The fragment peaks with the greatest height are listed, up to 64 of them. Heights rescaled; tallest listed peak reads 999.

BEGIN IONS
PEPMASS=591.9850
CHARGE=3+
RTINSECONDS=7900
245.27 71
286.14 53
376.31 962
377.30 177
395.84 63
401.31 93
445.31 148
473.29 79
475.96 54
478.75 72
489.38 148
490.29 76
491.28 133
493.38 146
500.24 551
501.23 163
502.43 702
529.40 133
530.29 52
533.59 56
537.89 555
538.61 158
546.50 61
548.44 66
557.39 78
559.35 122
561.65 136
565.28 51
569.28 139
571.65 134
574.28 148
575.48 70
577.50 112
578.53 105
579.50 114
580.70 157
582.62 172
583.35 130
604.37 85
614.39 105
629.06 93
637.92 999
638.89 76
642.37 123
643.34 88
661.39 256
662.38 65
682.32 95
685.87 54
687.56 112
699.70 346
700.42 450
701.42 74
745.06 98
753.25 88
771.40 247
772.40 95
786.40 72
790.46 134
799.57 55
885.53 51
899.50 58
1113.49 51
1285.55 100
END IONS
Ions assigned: 376.31 [y1] | 489.38 [y2] | 245.27 [y2(2+)] | 604.37 [y3] | 661.39 [y4] | 790.46 [y5] | 395.84 [y5(2+)] | 445.31 [y6(2+)] | 502.43 [y7(2+)] | 537.89 [y8(2+)] | 637.92 [y10(2+)] | 687.56 [y11(2+)] | 745.06 [y12(2+)] | 286.14 [b3] | 401.31 [b4] | 500.24 [b5] | 771.40 [b8] | 885.53 [b9] | 1113.49 [b11] | 557.39 [b11(2+)] | 1285.55 [b13] | 699.70 [b14(2+)] | 629.06 [y10-18(2+)] | 569.28 [b6-18] | 682.32 [b7-18] | 548.44 [b11-18(2+)] | 377.30 [y1 iso1] | 501.23 [b5 iso1] | 662.38 [y4 iso1] | 772.40 [b8 iso1]
Top candidate: GEVDVSLANVEGDLK(tmt) (almost certain, 99%)
Molecular formula: C73[13C]4H129N18[15N]O28
Monoisotopic mass: 1772.9359 Da
Precursor error: -1.5 ppm
Backbone bonds with an ion: 11 of 14
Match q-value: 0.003
Organism: Homo sapiens
Neutral mass: 1772.933 Da
Order taken from the database: G1-V3, S6-L7

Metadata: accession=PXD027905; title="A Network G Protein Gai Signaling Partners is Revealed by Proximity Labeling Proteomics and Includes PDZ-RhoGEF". The sample comes from Homo sapiens. The protease used was trypsin. For these measurements the instrument was Orbitrap Fusion and fragmentation was done by CID. Fragments were measured at unit resolution, so match them within 0.5 m/z.